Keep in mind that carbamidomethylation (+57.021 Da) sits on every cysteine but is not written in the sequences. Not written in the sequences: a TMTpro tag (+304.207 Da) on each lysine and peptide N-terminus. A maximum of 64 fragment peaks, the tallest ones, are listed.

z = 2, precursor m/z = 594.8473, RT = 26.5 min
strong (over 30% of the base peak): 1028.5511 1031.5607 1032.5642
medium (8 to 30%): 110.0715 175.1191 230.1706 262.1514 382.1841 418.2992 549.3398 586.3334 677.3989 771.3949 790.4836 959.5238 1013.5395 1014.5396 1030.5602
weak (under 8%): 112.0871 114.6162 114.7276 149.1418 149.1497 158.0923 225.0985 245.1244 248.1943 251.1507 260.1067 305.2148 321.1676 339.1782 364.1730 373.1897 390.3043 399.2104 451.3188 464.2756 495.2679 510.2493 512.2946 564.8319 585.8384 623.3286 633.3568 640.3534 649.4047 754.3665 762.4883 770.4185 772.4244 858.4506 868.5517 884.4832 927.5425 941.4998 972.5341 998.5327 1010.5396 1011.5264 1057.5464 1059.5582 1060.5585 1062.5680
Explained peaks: imm(H) at 110.0715; imm(R-NH3) at 112.0871; y1-NH3 at 158.0923; y1 at 175.1191; y2-NH3 at 245.1244; y2 at 262.1514; intact tag at 305.2148; internal MQI at 373.1897; y3-NH3 at 382.1841; a1 at 390.3043; y3 at 399.2104; b1 at 418.2992; b5++ at 464.2756; y4-NH3 at 495.2679; internal MQIH at 510.2493; y4 at 512.2946; b2 at 549.3398; precursor-H2O++ at 585.8384; precursor-NH3++ at 586.3334; y5-NH3 at 623.3286; y5 at 640.3534; a3 at 649.4047; b3 at 677.3989; y6-NH3 at 754.3665; a4 at 762.4883; y6 at 771.3949; b4 at 790.4836; b5 at 927.5425
Peptide: IMQIHSR (prob. 0.99)
Molecular formula: C45[13C]7H90N14[15N]2O13S | Calculated mass: 1187.6770 Da | Protein: 26S proteasome regulatory subunit 6A (Psmc3, O88685) | Residues: 368-374 | Protein's organism: Mus musculus | Observed mass: 1187.680 Da | Order not shown by the fragments: none

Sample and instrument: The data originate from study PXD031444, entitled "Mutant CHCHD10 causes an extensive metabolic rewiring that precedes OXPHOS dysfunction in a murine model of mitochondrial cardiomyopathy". Taxonomy: Mus musculus. The sample: material: heart. The digest was prepared with trypsin. Run on Orbitrap Fusion Lumos, fragmented with HCD.